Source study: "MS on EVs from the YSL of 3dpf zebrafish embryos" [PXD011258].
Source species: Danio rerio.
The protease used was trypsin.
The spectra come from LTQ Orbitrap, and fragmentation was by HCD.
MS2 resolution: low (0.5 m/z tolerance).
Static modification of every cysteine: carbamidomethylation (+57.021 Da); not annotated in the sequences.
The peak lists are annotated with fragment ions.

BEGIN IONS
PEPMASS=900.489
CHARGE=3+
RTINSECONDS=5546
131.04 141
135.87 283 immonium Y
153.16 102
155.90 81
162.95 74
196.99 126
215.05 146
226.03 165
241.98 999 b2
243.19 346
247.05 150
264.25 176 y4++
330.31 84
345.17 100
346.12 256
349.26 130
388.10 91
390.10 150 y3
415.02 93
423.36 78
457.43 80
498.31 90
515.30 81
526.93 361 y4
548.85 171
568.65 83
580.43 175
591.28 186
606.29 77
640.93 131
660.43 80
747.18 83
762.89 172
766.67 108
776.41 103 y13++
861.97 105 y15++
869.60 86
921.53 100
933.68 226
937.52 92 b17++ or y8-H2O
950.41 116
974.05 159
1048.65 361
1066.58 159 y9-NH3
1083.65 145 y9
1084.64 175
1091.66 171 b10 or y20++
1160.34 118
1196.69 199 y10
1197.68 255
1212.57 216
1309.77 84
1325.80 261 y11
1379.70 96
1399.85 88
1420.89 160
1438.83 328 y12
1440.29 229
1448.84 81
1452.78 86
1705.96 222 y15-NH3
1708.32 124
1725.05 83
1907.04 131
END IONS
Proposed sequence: IQYISPGAFNGLIELKEVSLHTNR
Confidence: 90%
Mods: none
From protein: Leucine-rich repeat-containing protein 15 isoform X1 (lrrc15, A0AC58JSK9)
Position in protein: 324-347
Taxon: Danio rerio
Observed mass: 2698.445 Da
Order taken from the database: I1-Q2, Y3-F9, N10-G11, K16-L20, T22-R24